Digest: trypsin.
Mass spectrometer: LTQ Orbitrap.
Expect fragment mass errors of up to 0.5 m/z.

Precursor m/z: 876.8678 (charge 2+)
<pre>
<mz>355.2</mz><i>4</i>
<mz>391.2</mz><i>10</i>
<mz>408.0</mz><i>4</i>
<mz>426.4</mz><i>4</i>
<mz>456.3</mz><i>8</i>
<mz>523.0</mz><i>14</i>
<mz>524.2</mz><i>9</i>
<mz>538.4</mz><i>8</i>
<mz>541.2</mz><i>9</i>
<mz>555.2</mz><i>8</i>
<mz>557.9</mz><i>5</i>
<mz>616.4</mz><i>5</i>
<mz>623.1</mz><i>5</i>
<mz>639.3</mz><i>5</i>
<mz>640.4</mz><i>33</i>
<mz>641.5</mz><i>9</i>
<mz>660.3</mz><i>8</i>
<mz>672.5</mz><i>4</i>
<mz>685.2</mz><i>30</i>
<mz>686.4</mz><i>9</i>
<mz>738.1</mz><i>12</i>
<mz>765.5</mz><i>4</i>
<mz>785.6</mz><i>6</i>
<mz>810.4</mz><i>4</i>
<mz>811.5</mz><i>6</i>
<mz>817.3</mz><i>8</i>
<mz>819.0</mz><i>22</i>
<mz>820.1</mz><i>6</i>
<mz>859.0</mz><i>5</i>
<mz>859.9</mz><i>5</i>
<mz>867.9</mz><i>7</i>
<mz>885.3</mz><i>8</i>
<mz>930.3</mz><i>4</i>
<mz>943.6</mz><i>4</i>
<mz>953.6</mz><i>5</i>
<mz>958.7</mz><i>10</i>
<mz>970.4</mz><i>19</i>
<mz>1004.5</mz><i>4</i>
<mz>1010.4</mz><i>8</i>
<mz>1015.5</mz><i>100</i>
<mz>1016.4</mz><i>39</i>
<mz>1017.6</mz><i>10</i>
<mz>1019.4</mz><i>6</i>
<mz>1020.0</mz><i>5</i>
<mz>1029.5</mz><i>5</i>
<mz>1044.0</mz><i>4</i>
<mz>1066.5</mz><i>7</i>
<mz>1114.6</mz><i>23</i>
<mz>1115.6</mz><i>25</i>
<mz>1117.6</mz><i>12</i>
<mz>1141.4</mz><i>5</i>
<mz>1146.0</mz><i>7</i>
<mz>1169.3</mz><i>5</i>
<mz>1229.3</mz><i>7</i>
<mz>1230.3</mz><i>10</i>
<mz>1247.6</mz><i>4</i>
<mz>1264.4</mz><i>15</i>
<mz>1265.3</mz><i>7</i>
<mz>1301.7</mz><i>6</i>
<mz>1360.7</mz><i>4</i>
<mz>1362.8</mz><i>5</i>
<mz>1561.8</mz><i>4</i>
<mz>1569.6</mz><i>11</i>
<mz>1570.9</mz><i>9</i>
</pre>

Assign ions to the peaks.
391.2 [y3+] | 538.4 [y4+] | 685.2 [y5+] | 958.7 [y7+] | 1015.5 [y8+] | 1114.6 [y9+] | 557.9 [y9++] | 524.2 [b5+] | 639.3 [b6+] | 355.2 [b4-H3PO4+] | 426.4 [b5-H3PO4+] | 541.2 [b6-H3PO4+] | 640.4 [b7-H3PO4+] | 970.4 [b10-H3PO4+] | 1117.6 [b11-H3PO4+] | 867.9 [prec-H2O++] | 641.5 [b7-H3PO4+ 13C] | 686.4 [y5+ 13C] | 1016.4 [y8+ 13C]

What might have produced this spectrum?
LS(ph)GDADVGC(cam)LFFSER
Conf.: 99%

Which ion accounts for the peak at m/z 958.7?
m/z 958.7 represents y7+, namely the last 7 residues (CLFFSER), charge 1+.